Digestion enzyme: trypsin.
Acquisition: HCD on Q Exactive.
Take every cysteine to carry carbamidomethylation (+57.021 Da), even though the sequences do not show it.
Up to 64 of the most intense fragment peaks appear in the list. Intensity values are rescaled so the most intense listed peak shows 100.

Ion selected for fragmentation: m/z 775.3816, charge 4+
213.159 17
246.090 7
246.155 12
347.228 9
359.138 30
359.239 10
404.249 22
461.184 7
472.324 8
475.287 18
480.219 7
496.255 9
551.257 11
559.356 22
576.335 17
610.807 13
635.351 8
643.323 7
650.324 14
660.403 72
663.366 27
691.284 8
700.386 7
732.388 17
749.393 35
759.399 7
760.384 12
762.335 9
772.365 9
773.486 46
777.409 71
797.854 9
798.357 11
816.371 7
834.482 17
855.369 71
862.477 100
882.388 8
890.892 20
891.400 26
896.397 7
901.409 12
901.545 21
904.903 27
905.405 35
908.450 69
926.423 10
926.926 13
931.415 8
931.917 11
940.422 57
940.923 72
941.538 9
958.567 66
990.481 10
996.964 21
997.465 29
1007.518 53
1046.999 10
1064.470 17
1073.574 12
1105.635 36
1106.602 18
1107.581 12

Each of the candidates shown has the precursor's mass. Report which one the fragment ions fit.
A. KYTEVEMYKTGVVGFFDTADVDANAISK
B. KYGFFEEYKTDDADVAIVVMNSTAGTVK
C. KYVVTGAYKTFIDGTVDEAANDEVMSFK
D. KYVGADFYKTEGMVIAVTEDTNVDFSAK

Pick B, KYGFFEEYKTDDADVAIVVMNSTAGTVK. A count of matched b and y ions gives 1 for A, 19 for B, 0 for C and 0 for D.

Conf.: confident, 99%
Annotation: 940.923 b16++ M+1, 855.369 b14++, 777.409 y8, 908.450 y9, 940.422 b16++, 1007.518 y10, 905.405 b15++ M+1, 997.465 b17++ M+1, 663.366 y7, 904.903 b15++, 404.249 y4, 996.964 b17++, 475.287 y5, 576.335 y6, 1064.470 b8, 901.409 b7, 760.384 y8-NH3, 931.917 b16-NH3++, 798.357 b13++ M+1, 772.365 b6, 797.854 b13++, 347.228 y3, 762.335 b12++, 496.255 b4, 931.415 b16-H2O++, 896.397 b15-NH3++, 759.399 y8-H2O, 643.323 b5, 246.090 int MN
Probable co-eluting peptide: VIVAHDNIPNM[Oxidation]FGQITSLIAR [z=3] - 213.159 b2, 246.155 y2, 359.239 y3, 472.324 y4, 559.356 y5, 635.351 b6, 660.403 y6, 749.393 b7, 773.486 y7, 862.477 b8, 901.545 y8, 958.567 y9, 1073.574 b10, 1105.635 y10